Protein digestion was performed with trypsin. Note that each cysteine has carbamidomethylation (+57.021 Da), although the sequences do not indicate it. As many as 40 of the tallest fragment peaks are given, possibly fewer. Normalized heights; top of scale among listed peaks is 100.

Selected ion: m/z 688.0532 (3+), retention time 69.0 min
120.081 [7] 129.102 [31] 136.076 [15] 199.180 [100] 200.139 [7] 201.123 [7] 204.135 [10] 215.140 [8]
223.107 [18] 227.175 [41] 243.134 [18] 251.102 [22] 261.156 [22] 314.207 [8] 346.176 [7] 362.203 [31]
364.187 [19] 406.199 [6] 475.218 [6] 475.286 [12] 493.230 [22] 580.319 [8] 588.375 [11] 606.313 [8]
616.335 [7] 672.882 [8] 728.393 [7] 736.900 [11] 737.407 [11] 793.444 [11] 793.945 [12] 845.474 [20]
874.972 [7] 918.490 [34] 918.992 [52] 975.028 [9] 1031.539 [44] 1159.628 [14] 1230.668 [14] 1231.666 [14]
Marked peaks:
- 204.135: y2
- 261.156: y3
- 362.203: y4
- 475.286: y5
- 588.375: y6
- 845.474: y9
- 1031.539: y11
- 1159.628: y12
- 580.319: y12 2+
- 1230.668: y13
- 736.900: y15 2+
- 793.444: y16 2+
- 874.972: y17 2+
- 918.490: y18 2+
- 975.028: y19 2+
- 227.175: b2
- 314.207: b3
- 129.102: y1-H2O
- 728.393: y15-NH3 2+
- 199.180: a2
- 200.139: AK internal
- 201.123: LS internal
- 215.140: LT internal
- 223.107: SY-CO internal
- 243.134: LE internal
- 251.102: SY internal
- 346.176: LSY-H2O internal
- 364.187: LSY internal
- 406.199: YLE internal
- 493.230: SYLE internal
- 136.076: immonium Y
- 737.407: y15 2+ isotope
- 793.945: y16 2+ isotope
- 918.992: y18 2+ isotope
- 1231.666: y13 isotope
First choice: ILSYLEIAKGEGAELLTGGK
Conf.: 99%
Modified residues: none; Chemical formula: C93H156N22O30; Explained intensity: 95%; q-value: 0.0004; Observed mass: 2061.138 Da